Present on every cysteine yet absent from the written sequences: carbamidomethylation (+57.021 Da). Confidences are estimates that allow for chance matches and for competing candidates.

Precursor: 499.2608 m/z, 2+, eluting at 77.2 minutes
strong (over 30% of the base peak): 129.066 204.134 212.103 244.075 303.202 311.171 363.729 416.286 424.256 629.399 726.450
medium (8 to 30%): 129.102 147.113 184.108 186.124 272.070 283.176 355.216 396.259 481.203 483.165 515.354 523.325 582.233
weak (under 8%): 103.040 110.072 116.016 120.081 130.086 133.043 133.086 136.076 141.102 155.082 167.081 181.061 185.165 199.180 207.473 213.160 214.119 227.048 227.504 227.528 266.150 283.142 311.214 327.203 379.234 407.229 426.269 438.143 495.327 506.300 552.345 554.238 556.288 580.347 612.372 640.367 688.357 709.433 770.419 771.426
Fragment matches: 147.113 y1 +K, 204.134 y2 +G, 303.202 y3 +V, 416.286 y4 +L, 515.354 y5 +V, 629.399 y6 +N, 726.450 y7 +P, 363.729 y7(2+), 272.070 b2 +(pyro)-QC, 483.165 b4 +PN, 582.233 b5 +V, 129.102 y1-H2O, 130.086 y1-NH3, 186.124 y2-H2O, 612.372 y6-NH3, 355.216 y7-NH3(2+), 244.075 a2, 554.238 a5, 184.108 int PN-CO, 185.165 int VL-CO, 212.103 int PN, 213.160 int VL, 214.119 int NV, 311.171 int PNV, 327.203 int NVL, 424.256 int PNVL, 426.269 int NVLV, 523.325 int PNVLV, 580.347 int PNVLVG, 133.043 imm C(cam)
Best match: (pyro)-QCPNVLVGK
How sure: 99%
Lower-ranked matches: none close
Modifications: cyclisation to pyroglutamate on the N-terminus | Elemental formula: C43H72N12O13S | Explained intensity: 72% | Cleavages seen: 7 of 8 | Species: Saccharomyces cerevisiae | Precursor neutral mass: 996.507 Da | Order not fixed by the main ion series: Q1-C2

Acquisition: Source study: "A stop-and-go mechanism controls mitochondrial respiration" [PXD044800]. The sample comes from Saccharomyces cerevisiae. Proteins were cut into peptides with trypsin. Run on Orbitrap Exploris 480.